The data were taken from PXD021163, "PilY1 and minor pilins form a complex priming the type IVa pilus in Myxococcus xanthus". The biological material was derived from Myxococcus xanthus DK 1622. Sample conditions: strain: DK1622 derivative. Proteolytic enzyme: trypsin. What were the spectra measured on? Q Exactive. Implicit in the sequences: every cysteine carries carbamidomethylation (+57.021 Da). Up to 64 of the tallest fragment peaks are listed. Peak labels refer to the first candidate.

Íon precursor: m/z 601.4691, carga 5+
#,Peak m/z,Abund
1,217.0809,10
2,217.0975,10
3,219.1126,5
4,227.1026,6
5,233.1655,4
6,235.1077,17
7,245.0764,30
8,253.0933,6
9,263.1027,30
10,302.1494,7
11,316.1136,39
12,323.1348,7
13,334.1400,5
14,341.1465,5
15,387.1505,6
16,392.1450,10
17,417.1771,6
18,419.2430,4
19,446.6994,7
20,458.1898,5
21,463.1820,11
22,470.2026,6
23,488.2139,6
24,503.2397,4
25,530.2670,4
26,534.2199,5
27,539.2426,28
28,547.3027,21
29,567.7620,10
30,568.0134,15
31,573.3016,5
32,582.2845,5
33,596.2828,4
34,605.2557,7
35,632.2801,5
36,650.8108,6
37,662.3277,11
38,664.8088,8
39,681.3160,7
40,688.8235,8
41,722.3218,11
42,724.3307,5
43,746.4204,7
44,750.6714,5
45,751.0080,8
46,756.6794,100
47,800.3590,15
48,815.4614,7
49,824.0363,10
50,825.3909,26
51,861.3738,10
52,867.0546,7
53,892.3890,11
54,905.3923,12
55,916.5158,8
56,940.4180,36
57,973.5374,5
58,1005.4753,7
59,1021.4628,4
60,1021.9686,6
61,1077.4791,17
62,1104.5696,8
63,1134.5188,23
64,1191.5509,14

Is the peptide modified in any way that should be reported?
No, there is none to report.

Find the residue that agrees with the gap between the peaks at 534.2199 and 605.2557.
A gap of 71.0358 fits alanine (A), residue mass 71.0371.

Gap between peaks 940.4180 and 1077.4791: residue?
That is a gap of 137.0611, so it matches histidine (H) (residue mass 137.0589).

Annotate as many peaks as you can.
y3 419.24; y4 547.30; y5 662.33; y6 825.39; y7 940.42; y8 1077.48; y8++ 539.24; y9++ 632.28; y10++ 688.82; y15++ 1021.46; y15+++ 681.32; y16+++ 724.33; y17++ 1134.52; y17+++ 756.68; y18+++ 800.36; y19+++ 824.04; y20+++ 867.05; y21+++ 905.39; b5 534.22; b6 605.26; y4-NH3 530.27; internal-DE-CO 217.08; internal-AF 219.11; internal-PE 227.10; internal-FD-CO 235.11; internal-DE 245.08; internal-HD 253.09; internal-FD 263.10; internal-DEA 316.11; internal-AFD 334.14; internal-FDE 392.15; internal-AFDE 463.18; internal-DQML 488.21; y15++ 13C 1021.97

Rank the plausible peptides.
AAFDEAMPEQHREDLWHDYDQMLR
Probability: 0.99
Other contenders: n/a